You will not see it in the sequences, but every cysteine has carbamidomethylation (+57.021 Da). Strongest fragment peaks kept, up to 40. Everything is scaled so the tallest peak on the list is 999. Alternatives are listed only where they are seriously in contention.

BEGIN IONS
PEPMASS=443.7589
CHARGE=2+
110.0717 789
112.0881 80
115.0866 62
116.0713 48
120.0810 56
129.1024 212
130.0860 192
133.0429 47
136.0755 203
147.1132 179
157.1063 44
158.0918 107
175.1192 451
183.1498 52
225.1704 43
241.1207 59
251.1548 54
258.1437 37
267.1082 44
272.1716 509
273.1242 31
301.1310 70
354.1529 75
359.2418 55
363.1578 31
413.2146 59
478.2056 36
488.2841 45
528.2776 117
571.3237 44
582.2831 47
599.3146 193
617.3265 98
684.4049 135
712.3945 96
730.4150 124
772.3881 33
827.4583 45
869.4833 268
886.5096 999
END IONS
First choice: RLEEALR - 98%
Modified residues: none
Share of listed intensity explained: 44%
Cleavages seen: 6 of 6
Assigned peaks: 112.0881 [immonium R-NH3], 158.0918 [y1-NH3], 175.1192 [y1], 359.2418 [y3], 488.2841 [y4], 528.2776 [b4], 571.3237 [a5], 582.2831 [b5-NH3], 599.3146 [b5], 617.3265 [y5], 684.4049 [a6], 712.3945 [b6], 730.4150 [y6], 886.5096 [precursor]

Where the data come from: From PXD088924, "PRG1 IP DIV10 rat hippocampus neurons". The sample derives from Rattus norvegicus. Recorded for this sample: material: primary hippocampal neurons, immunoprecipitate; time: 10 days in vitro. Enzymatic digestion was performed using trypsin. Instrument used: Q Exactive HF-X. Processing: isotope clusters collapsed and converted to charge 1; other peaks left as measured.